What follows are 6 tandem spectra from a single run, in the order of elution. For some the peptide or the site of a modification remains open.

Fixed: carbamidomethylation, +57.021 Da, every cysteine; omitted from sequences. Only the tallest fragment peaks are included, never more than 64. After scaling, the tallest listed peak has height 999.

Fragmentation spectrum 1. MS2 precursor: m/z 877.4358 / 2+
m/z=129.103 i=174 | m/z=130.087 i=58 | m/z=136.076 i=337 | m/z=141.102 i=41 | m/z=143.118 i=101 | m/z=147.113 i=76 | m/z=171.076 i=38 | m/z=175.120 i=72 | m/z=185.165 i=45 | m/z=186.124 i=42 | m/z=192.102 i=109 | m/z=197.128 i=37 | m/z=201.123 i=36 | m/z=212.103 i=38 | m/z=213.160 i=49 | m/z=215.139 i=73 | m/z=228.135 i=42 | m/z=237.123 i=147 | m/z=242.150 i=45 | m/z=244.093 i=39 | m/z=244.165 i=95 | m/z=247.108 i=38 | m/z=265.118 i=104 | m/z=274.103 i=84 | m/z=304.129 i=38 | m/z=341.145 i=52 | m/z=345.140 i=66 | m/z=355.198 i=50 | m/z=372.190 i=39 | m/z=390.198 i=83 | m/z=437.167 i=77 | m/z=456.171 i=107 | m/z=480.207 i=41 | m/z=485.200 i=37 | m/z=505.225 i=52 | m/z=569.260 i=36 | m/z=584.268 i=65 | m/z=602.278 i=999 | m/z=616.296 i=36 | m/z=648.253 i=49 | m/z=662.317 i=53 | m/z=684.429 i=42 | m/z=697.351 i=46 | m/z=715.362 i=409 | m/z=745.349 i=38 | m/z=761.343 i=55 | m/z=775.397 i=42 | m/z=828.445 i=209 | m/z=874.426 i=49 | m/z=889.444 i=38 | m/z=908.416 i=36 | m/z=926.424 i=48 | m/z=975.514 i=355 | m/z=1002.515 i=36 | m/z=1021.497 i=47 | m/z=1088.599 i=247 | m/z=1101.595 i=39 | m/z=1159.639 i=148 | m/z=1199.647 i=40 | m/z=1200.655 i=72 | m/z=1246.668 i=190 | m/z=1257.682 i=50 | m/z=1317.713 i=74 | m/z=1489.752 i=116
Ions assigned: 129.103 (y1-18); 130.087 (y1-17); 136.076 (Y immonium); 147.113 (y1); 237.123 (a2); 244.093 (internal DQ); 247.108 (b2-18); 265.118 (b2); 274.103 (internal TGN(deam)); 304.129 (b3-18); 341.145 (internal PDQ); 345.140 (internal TGN(deam)A); 372.190 (y3-18); 390.198 (y3); 437.167 (b4); 456.171 (internal PDQD); 505.225 (y4); 584.268 (y5-18); 602.278 (y5); 697.351 (y6-18); 715.362 (y6); 761.343 (b8-18); 828.445 (y7); 908.416 (b9-18); 926.424 (b9); 975.514 (y8); 1021.497 (b10-18); 1088.599 (y9); 1159.639 (y10); 1246.668 (y11); 1317.713 (y12); 1489.752 (y14)
Proposed sequence: YTGN(deam)ASALFILPDQDK
P(correct): 0.99
Competing matches: none in contention

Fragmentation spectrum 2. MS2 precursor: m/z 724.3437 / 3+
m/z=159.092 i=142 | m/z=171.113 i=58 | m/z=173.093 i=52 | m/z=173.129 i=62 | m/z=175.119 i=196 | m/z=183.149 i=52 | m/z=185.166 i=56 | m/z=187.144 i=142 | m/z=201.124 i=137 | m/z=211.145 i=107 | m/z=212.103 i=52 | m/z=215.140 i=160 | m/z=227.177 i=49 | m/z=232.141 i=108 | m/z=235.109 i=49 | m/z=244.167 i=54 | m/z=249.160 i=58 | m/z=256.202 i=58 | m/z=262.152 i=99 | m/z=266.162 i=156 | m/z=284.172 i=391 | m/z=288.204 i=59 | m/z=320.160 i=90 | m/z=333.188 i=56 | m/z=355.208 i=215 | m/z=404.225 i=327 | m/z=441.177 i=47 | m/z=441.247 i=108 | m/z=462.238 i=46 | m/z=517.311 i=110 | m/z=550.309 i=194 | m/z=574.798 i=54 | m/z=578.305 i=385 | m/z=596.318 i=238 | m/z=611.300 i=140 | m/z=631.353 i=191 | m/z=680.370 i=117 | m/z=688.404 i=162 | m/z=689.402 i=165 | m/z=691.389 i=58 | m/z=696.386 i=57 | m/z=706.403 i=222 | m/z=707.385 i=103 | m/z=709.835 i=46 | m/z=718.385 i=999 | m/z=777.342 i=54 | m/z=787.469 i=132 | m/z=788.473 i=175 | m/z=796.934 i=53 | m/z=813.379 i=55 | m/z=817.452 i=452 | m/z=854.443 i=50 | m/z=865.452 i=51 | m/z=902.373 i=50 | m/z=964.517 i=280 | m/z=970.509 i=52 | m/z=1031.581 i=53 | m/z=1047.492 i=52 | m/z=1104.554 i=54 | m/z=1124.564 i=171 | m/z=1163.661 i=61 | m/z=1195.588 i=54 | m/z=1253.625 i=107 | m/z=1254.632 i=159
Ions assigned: 175.119 (y1); 187.144 (a2); 215.140 (b2); 232.141 (y2); 333.188 (y3); 404.225 (y4); 441.177 (internal PNNN(deam)); 517.311 (y5); 631.353 (y6); 718.385 (y7); 813.379 (b8); 817.452 (y8); 964.517 (y9); 1047.492 (b10); 1124.564 (y10); 1195.588 (y11)
Proposed sequence: ITPNNN(deam)GTYACFVSNLATGR
P(correct): 0.70
Competing matches: ITPNN(deam)NGTYACFVSNLATGR, probability 0.15; ITPN(deam)NNGTYACFVSNLATGR, probability 0.10
Same sequence; the site is what is uncertain.

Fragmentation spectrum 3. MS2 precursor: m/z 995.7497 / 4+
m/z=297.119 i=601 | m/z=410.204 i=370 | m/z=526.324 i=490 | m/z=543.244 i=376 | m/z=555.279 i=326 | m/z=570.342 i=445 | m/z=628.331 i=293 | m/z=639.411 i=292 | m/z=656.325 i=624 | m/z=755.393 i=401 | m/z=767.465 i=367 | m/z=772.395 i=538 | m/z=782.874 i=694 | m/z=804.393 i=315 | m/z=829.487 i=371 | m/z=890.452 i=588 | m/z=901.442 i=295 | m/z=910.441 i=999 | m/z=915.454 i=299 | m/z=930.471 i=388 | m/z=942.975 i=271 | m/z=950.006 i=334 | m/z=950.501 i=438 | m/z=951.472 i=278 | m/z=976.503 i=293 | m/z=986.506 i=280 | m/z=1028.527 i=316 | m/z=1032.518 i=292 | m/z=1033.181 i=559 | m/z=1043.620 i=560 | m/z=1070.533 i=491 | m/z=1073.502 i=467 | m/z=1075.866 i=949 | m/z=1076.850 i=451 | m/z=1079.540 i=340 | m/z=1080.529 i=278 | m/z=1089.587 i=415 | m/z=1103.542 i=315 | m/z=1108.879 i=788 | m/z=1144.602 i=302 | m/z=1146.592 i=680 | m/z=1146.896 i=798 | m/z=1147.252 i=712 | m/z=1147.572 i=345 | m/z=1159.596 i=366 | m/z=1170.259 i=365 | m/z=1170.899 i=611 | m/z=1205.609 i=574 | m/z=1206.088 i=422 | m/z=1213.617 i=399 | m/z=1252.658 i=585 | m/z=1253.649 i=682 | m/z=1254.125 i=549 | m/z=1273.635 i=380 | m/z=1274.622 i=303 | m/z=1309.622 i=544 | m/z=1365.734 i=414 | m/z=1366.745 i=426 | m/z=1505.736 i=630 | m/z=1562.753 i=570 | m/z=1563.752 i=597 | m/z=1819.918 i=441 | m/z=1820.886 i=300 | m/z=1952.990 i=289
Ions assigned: 410.204 (internal PASPG); 543.244 (b6); 570.342 (y5); 628.331 (a7); 656.325 (b7); 755.393 (b8); 772.395 (y7); 782.874 (y14(2+)); 901.442 (y17-18(2+)); 910.441 (y17(2+)); 1073.502 (y9); 1075.866 (y29(3+)); 1108.879 (y30(3+)); 1146.592 (y31(3+)); 1170.259 (y32(3+)); 1205.609 (y22(2+)); 1273.635 (y11); 1274.622 (y23-18(2+)); 1952.990 (y36-18(2+))
Proposed sequence: GGVEEALVENSVETRPPPWLPASPGHSLWDSN(deam)NIPAR
P(correct): 0.80
Competing matches: GGVEEALVENSVETRPPPWLPASPGHSLWDSNN(deam)IPAR, probability 0.05
Same sequence; the site is what is uncertain.

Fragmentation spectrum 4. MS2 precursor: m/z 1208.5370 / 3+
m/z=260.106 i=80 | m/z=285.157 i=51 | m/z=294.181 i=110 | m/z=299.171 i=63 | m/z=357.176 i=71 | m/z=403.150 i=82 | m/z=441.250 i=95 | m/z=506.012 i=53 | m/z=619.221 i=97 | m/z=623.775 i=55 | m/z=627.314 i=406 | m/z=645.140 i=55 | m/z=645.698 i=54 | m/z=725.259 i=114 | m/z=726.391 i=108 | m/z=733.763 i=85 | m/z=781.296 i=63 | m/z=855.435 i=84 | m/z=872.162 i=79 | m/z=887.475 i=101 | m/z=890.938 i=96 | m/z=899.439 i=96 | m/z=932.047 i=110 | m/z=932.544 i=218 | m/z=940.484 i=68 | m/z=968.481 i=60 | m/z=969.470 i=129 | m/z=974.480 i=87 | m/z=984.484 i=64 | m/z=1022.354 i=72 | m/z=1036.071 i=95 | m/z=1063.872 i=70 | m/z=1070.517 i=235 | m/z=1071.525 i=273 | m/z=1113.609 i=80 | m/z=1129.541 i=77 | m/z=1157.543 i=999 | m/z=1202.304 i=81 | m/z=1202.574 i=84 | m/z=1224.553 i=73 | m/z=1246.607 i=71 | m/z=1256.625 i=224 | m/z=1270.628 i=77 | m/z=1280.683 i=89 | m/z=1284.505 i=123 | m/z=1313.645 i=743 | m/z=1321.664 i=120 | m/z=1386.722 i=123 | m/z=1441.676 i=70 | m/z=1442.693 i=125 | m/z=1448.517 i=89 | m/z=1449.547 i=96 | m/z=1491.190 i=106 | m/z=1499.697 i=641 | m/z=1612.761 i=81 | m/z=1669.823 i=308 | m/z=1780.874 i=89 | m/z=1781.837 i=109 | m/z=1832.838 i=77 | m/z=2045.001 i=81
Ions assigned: 285.157 (internal VQG); 294.181 (y2); 299.171 (internal QGL); 357.176 (internal GLGE); 403.150 (b4); 441.250 (y3); 619.221 (b6); 627.314 (y5); 726.391 (y6); 890.938 (y17-17(2+)); 899.439 (y17(2+)); 969.470 (y8); 1022.354 (b10); 1070.517 (y9); 1071.525 (y9+i); 1157.543 (y10); 1256.625 (y11); 1313.645 (y12); 1442.693 (y13); 1448.517 (b14-18); 1499.697 (y14); 1612.761 (y15); 1669.823 (y16); 1780.874 (y17-17)
Proposed sequence: TDADSESDNSDNNTIFVQGLGEGVSTDQVGEFFK isolated at M+1
P(correct): 0.90
Competing matches: none in contention

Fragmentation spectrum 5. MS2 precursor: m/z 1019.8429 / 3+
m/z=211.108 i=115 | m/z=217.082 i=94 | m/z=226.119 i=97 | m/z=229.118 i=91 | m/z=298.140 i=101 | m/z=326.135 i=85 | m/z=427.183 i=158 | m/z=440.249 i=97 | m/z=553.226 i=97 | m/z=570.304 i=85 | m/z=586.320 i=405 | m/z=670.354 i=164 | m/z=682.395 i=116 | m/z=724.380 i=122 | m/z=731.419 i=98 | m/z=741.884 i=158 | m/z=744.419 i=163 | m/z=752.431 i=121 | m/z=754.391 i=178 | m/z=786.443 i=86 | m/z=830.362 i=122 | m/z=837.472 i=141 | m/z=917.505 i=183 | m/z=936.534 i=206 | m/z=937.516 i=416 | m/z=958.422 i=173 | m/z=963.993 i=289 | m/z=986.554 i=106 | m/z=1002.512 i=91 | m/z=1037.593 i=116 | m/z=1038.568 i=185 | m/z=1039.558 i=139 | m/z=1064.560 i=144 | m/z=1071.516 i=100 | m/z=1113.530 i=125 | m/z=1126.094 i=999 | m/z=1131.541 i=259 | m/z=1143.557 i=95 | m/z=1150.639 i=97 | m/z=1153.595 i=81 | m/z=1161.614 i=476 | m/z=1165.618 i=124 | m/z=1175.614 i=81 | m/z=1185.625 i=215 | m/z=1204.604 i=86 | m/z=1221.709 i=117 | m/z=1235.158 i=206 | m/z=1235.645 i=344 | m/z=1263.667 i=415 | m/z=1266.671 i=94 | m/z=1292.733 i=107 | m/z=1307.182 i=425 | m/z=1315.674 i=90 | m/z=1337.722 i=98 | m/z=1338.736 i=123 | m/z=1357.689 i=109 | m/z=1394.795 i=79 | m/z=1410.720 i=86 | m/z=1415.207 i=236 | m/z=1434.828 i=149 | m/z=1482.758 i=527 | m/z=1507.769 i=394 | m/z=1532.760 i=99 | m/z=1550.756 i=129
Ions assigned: 211.108 (b2-18); 217.082 (internal N(deam)T); 226.119 (internal PQ); 229.118 (b2); 326.135 (b3-18); 427.183 (b4-18); 731.419 (y6); 754.391 (y13(2+)); 917.505 (y7); 958.422 (b10-17); 963.993 (y17(2+)); 1064.560 (y8); 1113.530 (b11-18); 1126.094 (y20(2+)); 1131.541 (b11); 1161.614 (y21(2+)); 1165.618 (y9); 1235.158 (y22(2+)); 1263.667 (y23(2+)); 1266.671 (y10); 1307.182 (y24(2+)); 1357.689 (y25(2+)); 1410.720 (y12); 1415.207 (y26(2+)); 1507.769 (y13); 1532.760 (b15-18); 1550.756 (b15)
Proposed sequence: EVN(deam)TSGFAPARPPPQPGSTTFWAWSVLR
P(correct): 0.99
Competing matches: none in contention

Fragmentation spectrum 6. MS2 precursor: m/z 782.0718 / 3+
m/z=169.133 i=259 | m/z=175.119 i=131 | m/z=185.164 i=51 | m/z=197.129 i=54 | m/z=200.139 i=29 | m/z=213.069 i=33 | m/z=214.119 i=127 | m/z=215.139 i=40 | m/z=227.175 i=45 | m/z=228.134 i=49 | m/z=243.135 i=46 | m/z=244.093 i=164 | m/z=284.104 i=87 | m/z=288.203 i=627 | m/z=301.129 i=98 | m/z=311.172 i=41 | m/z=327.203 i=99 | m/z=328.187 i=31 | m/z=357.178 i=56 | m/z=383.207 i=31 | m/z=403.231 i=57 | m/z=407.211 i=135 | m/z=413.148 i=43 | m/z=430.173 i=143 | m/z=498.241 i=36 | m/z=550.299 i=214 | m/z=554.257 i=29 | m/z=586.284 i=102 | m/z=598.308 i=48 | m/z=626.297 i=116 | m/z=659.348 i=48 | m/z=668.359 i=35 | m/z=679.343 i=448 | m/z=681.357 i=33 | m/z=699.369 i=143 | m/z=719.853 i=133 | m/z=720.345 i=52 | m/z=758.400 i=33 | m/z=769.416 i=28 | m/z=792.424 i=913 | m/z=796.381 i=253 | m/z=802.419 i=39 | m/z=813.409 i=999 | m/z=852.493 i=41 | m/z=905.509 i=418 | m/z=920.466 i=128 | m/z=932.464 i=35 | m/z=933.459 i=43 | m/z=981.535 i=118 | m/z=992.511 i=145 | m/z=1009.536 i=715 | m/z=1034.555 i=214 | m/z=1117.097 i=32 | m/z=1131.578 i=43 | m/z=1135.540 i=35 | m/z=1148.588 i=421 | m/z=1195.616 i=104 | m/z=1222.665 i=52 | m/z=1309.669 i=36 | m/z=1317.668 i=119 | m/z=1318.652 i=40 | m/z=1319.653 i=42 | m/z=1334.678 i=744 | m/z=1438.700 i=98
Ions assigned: 169.133 (internal PV-28); 175.119 (y1); 197.129 (internal PV); 200.139 (internal LN-28); 215.139 (internal EL-28); 227.175 (internal IL); 228.134 (internal LN); 243.135 (internal EL); 244.093 (internal NE); 288.203 (y2); 301.129 (internal WN); 311.172 (internal NPV); 357.178 (internal NEL); 383.207 (internal PVW); 403.231 (y3); 407.211 (b7(2+)); 430.173 (internal WNE); 550.299 (y4); 586.284 (b5); 598.308 (b10(2+)); 626.297 (internal PVWNE); 679.343 (y5); 681.357 (b6-18); 699.369 (b6); 719.853 (b12(2+)); 792.424 (y6); 796.381 (b7-17); 813.409 (b7); 905.509 (y7); 981.535 (a9); 992.511 (b9-17); 1009.536 (b9); 1034.555 (y8); 1131.578 (y9-17); 1148.588 (y9); 1195.616 (b10); 1309.669 (b11); 1334.678 (y10); 1438.700 (b12)
Proposed sequence: KVDNELNPVWNEILEFDLR isolated at M+1
P(correct): 0.90
Competing matches: none in contention

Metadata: Species: Homo sapiens. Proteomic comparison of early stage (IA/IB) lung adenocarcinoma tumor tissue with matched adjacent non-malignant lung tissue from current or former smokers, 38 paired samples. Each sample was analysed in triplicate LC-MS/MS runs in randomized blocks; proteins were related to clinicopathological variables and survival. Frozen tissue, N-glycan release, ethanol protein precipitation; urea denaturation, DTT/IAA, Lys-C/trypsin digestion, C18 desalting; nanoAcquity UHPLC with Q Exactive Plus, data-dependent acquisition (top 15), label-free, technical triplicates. Sample details: material: lung tissue; clinical group: lung adenocarcinoma tumor; method: nanoLC-MS/MS, Q Exactive Plus, data-dependent, label-free. The protease here was trypsin. Fragmentation | HCD.